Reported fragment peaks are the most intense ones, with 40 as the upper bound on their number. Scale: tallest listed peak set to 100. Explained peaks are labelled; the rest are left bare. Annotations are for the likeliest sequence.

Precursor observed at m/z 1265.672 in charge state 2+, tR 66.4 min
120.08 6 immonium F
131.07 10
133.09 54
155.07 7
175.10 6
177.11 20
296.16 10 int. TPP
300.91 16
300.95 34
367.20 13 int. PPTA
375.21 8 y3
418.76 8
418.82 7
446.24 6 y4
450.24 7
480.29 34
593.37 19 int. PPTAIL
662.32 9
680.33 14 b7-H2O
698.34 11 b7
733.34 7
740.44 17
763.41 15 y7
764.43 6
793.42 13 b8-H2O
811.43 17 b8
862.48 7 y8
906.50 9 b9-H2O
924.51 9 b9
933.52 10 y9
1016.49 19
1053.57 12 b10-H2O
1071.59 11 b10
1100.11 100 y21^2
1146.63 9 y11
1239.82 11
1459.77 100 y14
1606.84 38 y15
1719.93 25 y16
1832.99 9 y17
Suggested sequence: ETTPPTAILFPTDNVAVGFLAEAR
Confidence: 90%
PTMs: none
Molecular formula: C115H180N28O36
Theoretical neutral mass: 2529.3115 Da
Intensity explained: 63%
Bond coverage: 11 of 23
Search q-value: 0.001
Species: Carnobacterium divergens

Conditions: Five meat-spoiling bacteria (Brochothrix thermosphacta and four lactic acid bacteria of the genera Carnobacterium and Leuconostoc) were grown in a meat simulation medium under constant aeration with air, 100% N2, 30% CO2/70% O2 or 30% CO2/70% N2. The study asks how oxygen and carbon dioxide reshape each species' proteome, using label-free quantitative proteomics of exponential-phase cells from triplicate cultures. Sample conditions: material: bacterial cells; medium: meat simulation medium; time: exponential growth phase. The protease used was trypsin. Mass spectrometer Q Exactive HF-X, fragmentation HCD.